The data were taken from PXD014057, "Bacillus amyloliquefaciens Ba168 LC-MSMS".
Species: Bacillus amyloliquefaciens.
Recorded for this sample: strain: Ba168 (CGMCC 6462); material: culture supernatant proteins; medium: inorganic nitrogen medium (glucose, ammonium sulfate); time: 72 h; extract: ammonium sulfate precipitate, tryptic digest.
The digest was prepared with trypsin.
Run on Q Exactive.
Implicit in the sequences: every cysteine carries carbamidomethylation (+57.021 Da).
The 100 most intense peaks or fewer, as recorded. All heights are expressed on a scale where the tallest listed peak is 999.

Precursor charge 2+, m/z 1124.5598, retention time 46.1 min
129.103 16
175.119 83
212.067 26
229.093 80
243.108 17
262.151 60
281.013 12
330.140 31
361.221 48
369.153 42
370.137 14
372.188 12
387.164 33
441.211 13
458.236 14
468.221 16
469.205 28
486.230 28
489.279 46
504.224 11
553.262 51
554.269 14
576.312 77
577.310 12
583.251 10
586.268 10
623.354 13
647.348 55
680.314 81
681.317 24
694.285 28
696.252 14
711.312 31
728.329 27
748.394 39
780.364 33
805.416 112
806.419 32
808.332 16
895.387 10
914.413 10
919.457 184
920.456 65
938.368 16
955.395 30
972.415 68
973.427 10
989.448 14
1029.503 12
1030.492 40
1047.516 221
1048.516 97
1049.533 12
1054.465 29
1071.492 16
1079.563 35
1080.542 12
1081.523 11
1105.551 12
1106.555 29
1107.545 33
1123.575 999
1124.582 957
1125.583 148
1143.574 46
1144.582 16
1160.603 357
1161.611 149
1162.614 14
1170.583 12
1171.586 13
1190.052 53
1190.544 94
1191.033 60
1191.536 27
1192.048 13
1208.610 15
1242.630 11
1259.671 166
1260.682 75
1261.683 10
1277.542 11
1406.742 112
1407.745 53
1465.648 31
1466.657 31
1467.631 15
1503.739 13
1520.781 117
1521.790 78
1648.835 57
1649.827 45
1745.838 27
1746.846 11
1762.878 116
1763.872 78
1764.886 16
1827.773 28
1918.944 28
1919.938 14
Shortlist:
- NNTGVNQNFVLQNGTASQVSR: 99%
PTMs: none | Calculated monoisotopic mass: 2247.0992 Da | Precursor error: +2.6 ppm | Matched intensity: 51% | Bond coverage: 19 of 20 | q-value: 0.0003 | Precursor neutral mass: 2247.105 Da | Residues whose order the peaks leave open: none
Explained peaks:
* 175.119 = y1
* 212.067 = b2-NH3
* 229.093 = b2
* 243.108 = int(NQ)
* 262.151 = y2
* 330.140 = b3
* 361.221 = y3
* 369.153 = b4-H2O
* 370.137 = b4-NH3
* 372.188 = int(NTGV)
* 387.164 = b4
* 458.236 = a5
* 468.221 = b5-H2O
* 469.205 = b5-NH3
* 486.230 = b5
* 489.279 = y4
* 576.312 = y5
* 577.310 = y5 13C
* 583.251 = b6-NH3
* 647.348 = y6
* 711.312 = b7-NH3
* 728.329 = b7
* 748.394 = y7
* 805.416 = y8
* 806.419 = y8 13C
* 919.457 = y9
* 920.456 = y9 13C
* 972.415 = b9-NH3
* 989.448 = b9
* 1029.503 = y10-H2O
* 1030.492 = y10-NH3
* 1047.516 = y10
* 1048.516 = y10 13C
* 1071.492 = b10-NH3
* 1143.574 = y11-NH3
* 1144.582 = y11-NH3 13C
* 1160.603 = y11
* 1161.611 = y11 13C
* 1162.614 = y11 13C2
* 1242.630 = y12-NH3
* 1259.671 = y12
* 1260.682 = y12 13C
* 1261.683 = y12 13C2
* 1406.742 = y13
* 1407.745 = y13 13C
* 1503.739 = y14-NH3
* 1520.781 = y14
* 1521.790 = y14 13C
* 1648.835 = y15
* 1649.827 = y15 13C
* 1745.838 = y16-NH3
* 1746.846 = y16-NH3 13C
* 1762.878 = y16
* 1763.872 = y16 13C
* 1764.886 = y16 13C2